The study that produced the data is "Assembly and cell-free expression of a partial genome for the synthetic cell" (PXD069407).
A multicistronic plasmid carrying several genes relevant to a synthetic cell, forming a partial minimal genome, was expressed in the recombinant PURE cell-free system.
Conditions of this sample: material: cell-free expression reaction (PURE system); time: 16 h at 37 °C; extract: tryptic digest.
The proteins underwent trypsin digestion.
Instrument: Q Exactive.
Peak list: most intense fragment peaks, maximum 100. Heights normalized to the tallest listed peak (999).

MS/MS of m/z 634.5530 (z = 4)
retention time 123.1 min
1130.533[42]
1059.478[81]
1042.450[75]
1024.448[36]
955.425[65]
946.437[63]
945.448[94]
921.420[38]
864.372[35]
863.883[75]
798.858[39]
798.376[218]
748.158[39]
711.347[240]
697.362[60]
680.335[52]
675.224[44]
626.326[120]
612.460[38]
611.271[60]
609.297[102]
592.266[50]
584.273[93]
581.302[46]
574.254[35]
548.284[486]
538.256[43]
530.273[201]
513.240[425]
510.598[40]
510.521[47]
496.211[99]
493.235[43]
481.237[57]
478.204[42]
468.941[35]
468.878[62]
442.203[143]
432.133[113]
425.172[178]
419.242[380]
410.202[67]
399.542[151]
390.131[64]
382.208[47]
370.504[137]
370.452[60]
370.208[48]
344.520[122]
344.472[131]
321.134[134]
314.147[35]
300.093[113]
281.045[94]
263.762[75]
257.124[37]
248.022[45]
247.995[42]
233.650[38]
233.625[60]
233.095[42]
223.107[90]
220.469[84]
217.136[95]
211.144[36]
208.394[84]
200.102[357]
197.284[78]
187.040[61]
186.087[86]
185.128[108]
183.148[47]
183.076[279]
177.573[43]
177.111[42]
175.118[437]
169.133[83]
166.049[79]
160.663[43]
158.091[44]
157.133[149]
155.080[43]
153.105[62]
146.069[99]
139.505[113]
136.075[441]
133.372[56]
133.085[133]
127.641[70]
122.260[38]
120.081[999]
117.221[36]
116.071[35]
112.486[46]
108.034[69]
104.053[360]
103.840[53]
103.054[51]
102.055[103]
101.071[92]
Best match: AQQNAIALMEEIAANFSYEMIR and a sodium ion in place of a proton (+21.982 Da), position not fixed by the fragments [strong]
Precursor neutral mass: 2534.183 Da
Peak identities: 175.118 -> y1 +R | 419.242 -> y3 +MI | 548.284 -> y4 +E | 711.347 -> y5 +Y | 798.376 -> y6 +S | 945.448 -> y7 +F | 1059.478 -> y8 +N | 1130.533 -> y9 +A | 200.102 -> b2 +AQ | 442.203 -> b4 +QN | 513.240 -> b5 +A | 626.326 -> b6 +I | 697.362 -> b7 +A | 158.091 -> y1-NH3 | 530.273 -> y4-H2O | 946.437 -> y16-H2O++ | 183.076 -> b2-NH3 | 425.172 -> b4-NH3 | 496.211 -> b5-NH3 | 609.297 -> b6-NH3 | 680.335 -> b7-NH3 | 157.133 -> int. AI-CO | 185.128 -> int. AI | 186.087 -> int. NA | 257.124 -> int. QQ | 314.147 -> int. QNA | 370.208 -> int. NAIA | 101.071 -> immonium Q | 102.055 -> immonium E | 104.053 -> immonium M | 120.081 -> immonium F | 136.075 -> immonium Y